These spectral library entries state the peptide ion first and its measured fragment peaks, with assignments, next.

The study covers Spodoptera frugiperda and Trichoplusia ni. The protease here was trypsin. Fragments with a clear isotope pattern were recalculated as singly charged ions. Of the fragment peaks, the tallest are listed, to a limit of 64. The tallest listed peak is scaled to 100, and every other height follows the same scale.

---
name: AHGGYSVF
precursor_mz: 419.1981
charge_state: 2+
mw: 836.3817
x: [110.072, 120.081, 129.102, 130.086, 131.049, 136.076, 136.087, 143.118, 147.113, 149.060, 157.097, 159.113, 166.062, 166.086, 171.112, 175.119, 181.108, 192.077, 195.088, 199.181, 209.103, 252.109, 265.154, 266.125, 278.121, 280.103, 322.186, 323.146, 347.135, 365.146, 370.152, 377.193, 387.176, 392.167, 415.173, 416.261, 423.176, 451.171, 458.214, 484.193, 486.209, 491.236, 495.303, 502.205, 510.208, 520.194, 527.234, 537.216, 545.246, 552.275, 555.230, 563.330, 564.332, 572.256, 573.240, 580.393, 609.284, 626.301, 644.314, 654.299, 665.360, 672.308, 679.355, 736.381]
abundance: [14.9, 100.0, 3.1, 1.7, 2.8, 7.2, 1.4, 5.1, 2.0, 2.4, 1.6, 1.4, 3.2, 69.0, 1.6, 4.0, 4.8, 9.3, 3.5, 2.4, 32.4, 2.5, 1.6, 6.8, 1.4, 1.6, 2.0, 5.8, 1.5, 1.6, 1.2, 2.0, 2.8, 2.0, 3.2, 3.5, 2.6, 1.6, 6.3, 3.4, 7.4, 3.0, 2.6, 1.4, 1.3, 7.0, 4.0, 3.0, 5.9, 1.6, 19.5, 1.6, 5.1, 2.9, 9.7, 1.6, 2.5, 3.2, 3.2, 3.0, 3.0, 1.5, 2.2, 6.2]
ion: ["Imm-H", "Imm-F", null, null, null, "Imm-Y", null, null, null, null, null, null, null, "y1+", null, null, "a2+", null, "int(HG)", null, "b2+", "int(HGG)", "y2+", "b3+", "b6-H2O++", null, null, "b4+", null, "int(GGYS)", null, null, null, null, "int(HGGY)", null, null, null, "a5+", null, "b5+", null, null, null, null, null, null, null, "a6+", null, "b6-H2O+", null, null, null, "b6+", null, null, null, "a7+", "b7-H2O+", null, "b7+", null, null]
Probability: 99%

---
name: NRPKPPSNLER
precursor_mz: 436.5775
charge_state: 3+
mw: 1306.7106
x: [110.071, 112.087, 115.087, 116.071, 120.081, 129.102, 130.086, 136.076, 147.113, 158.092, 167.081, 171.149, 173.128, 175.119, 181.133, 195.113, 212.101, 219.134, 225.098, 226.121, 226.155, 231.626, 237.098, 238.118, 254.125, 254.150, 271.151, 287.134, 288.174, 290.144, 299.135, 304.160, 309.155, 368.203, 385.230, 403.231, 412.218, 417.246, 479.270, 490.263, 496.299, 514.260, 531.289, 534.314, 541.255, 559.299, 565.358, 576.323, 591.308, 593.351, 600.305, 618.320, 674.358, 690.406, 697.355, 715.372, 777.438, 794.413, 807.380, 812.425, 944.442, 976.569, 1289.698, 1307.718]
abundance: [32.2, 4.5, 6.7, 5.6, 4.6, 72.4, 7.1, 3.4, 7.4, 5.9, 6.6, 4.0, 3.3, 46.3, 3.0, 3.3, 4.2, 6.7, 3.9, 3.7, 26.8, 4.5, 4.1, 5.1, 35.0, 5.9, 35.6, 3.4, 3.1, 4.8, 4.4, 7.2, 8.7, 2.8, 19.3, 3.7, 2.9, 10.5, 7.7, 3.6, 59.6, 4.6, 15.3, 2.8, 2.9, 3.5, 17.7, 8.2, 4.5, 67.9, 4.9, 36.4, 5.8, 4.7, 13.4, 100.0, 5.6, 4.8, 4.1, 50.4, 5.2, 3.5, 17.5, 40.7]
ion: [null, "Imm-R-NH3", null, null, null, null, null, null, null, "y1-NH3+", null, null, null, "y1+", null, "int(PP)", null, null, null, null, "int(PK)", null, null, null, "b2-NH3+", null, "b2+", "y2-NH3+", "b5-H2O++", null, "int(PSN)", "y2+", null, "b3+", null, null, "int(PSNL)", "y3+", "b4-NH3+", null, "b4+", "y4-NH3+", "y4+", null, null, null, "a5+", "b5-NH3+", null, "b5+", "y5-H2O+", "y5+", null, "b6+", "y6-H2O+", "y6+", "b7+", "y7-H2O+", null, "y7+", null, null, null, "precursor+"]
Probability: 99%

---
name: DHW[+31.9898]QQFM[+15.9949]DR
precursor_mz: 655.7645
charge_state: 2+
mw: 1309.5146
x: [110.072, 120.081, 129.102, 130.087, 136.062, 136.076, 136.087, 147.113, 155.093, 158.092, 159.101, 165.077, 166.061, 173.129, 175.119, 180.077, 185.071, 202.050, 208.072, 225.098, 235.083, 236.067, 245.093, 252.109, 253.093, 258.145, 262.119, 270.120, 273.121, 283.071, 290.146, 316.166, 356.132, 361.187, 373.184, 437.181, 453.150, 461.234, 471.163, 488.190, 520.252, 599.219, 631.285, 633.321, 648.312, 712.309, 727.277, 748.346, 759.343, 776.369, 840.367, 932.412, 977.411, 994.438, 1041.410, 1058.435, 1114.471, 1131.495, 1141.472, 1167.492, 1194.478, 1211.484, 1228.504, 1246.523]
abundance: [29.8, 14.7, 9.0, 5.4, 6.8, 3.3, 3.4, 6.6, 4.4, 3.7, 3.1, 3.4, 5.7, 3.5, 38.5, 4.3, 39.1, 3.2, 6.0, 25.9, 14.9, 19.9, 3.1, 12.8, 100.0, 4.5, 31.8, 5.6, 4.6, 4.1, 6.2, 3.1, 5.3, 3.0, 7.0, 3.1, 7.3, 3.6, 17.2, 3.7, 12.7, 5.4, 4.7, 4.7, 11.5, 6.2, 4.7, 14.9, 10.2, 24.9, 9.5, 15.0, 24.5, 41.7, 6.1, 9.9, 3.0, 14.0, 3.1, 7.4, 6.8, 9.2, 12.5, 9.7]
ion: ["Imm-H", "Imm-F", null, null, null, null, null, null, null, "y1-NH3+", null, null, null, null, "y1+", null, null, null, null, "a2+", "b2-H2O+", null, null, null, "b2+", null, null, null, "y2-NH3+", null, "y2+", null, null, null, "y3-CH4SO+", "y3+", "b3-H2O+", null, "b3+", null, "y4-CH4SO+", "b4+", null, null, "y5-CH4SO+", "y5+", "b5+", null, null, "y6-CH4SO+", "y6+", null, null, "y7-CH4SO+", "y7-NH3+", "y7+", null, "y8-CH4SO+", null, null, null, null, null, null]
Probability: 90%

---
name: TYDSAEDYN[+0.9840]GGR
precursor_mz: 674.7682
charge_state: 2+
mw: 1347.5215
x: [110.072, 112.087, 129.102, 130.086, 131.082, 136.076, 147.113, 158.092, 159.077, 159.092, 172.072, 174.091, 175.119, 176.107, 185.056, 187.072, 192.102, 193.097, 201.086, 203.066, 218.150, 219.113, 229.116, 232.141, 233.092, 237.123, 247.107, 251.102, 256.093, 260.197, 265.118, 271.136, 279.098, 289.162, 302.097, 316.113, 348.118, 357.140, 362.134, 366.126, 380.145, 387.163, 398.205, 403.147, 404.188, 404.232, 415.183, 446.262, 449.167, 550.228, 561.294, 567.252, 665.253, 682.279, 793.308, 811.320, 882.357, 951.380, 969.390, 1066.400, 1084.417]
abundance: [3.0, 1.1, 3.6, 1.3, 1.5, 21.7, 3.6, 3.4, 2.4, 1.1, 1.8, 1.7, 7.0, 1.0, 2.2, 1.2, 5.8, 4.8, 1.4, 3.0, 1.1, 1.8, 1.1, 1.3, 1.3, 100.0, 1.3, 2.1, 3.3, 5.4, 12.9, 4.4, 7.9, 43.9, 1.9, 1.3, 1.3, 1.3, 1.8, 1.3, 6.8, 1.8, 1.2, 1.3, 5.0, 1.5, 4.7, 4.8, 1.3, 1.4, 1.2, 21.8, 1.0, 13.3, 3.4, 14.6, 11.6, 1.8, 24.2, 6.4, 34.7]
ion: [null, "Imm-R-NH3", null, null, "int(SA-CO)", "Imm-Y", null, "y1-NH3+", "int(SA)", null, null, null, "y1+", null, "int(DS-H2O)", null, null, null, "int(AE)", "int(DS)", null, null, null, "y2+", null, "a2+", "b2-H2O+", "int(YD-CO)", null, null, "b2+", null, "int(YD)", "y3+", null, "int(AED)", null, null, "b3-H2O+", null, "b3+", "y4-NH3+", null, "int(DSAE)", "y4+", null, null, null, "b4-H2O+", "y5-NH3+", null, "y5+", "y6-NH3+", "y6+", "y7-H2O+", "y7+", "y8+", "y9-H2O+", "y9+", "y10-H2O+", "y10+"]
Probability: 99%